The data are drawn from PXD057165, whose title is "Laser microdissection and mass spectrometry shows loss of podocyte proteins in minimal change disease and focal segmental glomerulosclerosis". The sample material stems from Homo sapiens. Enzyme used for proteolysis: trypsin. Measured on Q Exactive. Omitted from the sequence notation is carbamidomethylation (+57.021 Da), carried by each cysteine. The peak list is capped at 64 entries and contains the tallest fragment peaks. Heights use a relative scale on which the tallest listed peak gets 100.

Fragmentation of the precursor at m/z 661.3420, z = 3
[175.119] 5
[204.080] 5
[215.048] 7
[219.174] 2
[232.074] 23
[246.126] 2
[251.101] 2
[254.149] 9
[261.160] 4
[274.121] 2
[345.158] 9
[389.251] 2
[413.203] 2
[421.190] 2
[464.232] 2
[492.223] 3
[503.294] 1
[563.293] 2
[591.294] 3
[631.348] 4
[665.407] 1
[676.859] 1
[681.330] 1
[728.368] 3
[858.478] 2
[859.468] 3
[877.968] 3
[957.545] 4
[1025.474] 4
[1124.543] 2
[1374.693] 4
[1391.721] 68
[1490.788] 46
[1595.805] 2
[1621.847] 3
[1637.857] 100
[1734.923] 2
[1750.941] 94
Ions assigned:
* 175.119 = y1 +R
* 389.251 = y3 +TL
* 503.294 = y4 +N
* 631.348 = y5 +Q
* 858.478 = y7 +LN
* 957.545 = y8 +V
* 1391.721 = y12
* 1490.788 = y13 +V
* 1637.857 = y14 +F
* 1750.941 = y15 +L
* 232.074 = b2 +AC
* 345.158 = b3 +L
* 492.223 = b4 +F
* 591.294 = b5 +V
* 1025.474 = b9
* 1124.543 = b10 +V
* 728.368 = y6-NH3
* 1374.693 = y12-NH3
* 204.080 = a2
* 464.232 = a4
* 246.126 = int(CL-CO)
* 251.101 = int(ID(+21.98))
* 261.160 = int(LF)
* 274.121 = int(CL)
* 421.190 = int(CLF)
Peptide: ACLFVPSIDVLNQNTLR + a sodium ion in place of a proton (+21.982 Da) (site open) (very likely, 90%)
From protein: Exostosin-2 (EXT2, Q93063); Location: 150-166; Species: Homo sapiens; Observed mass: 1981.004 Da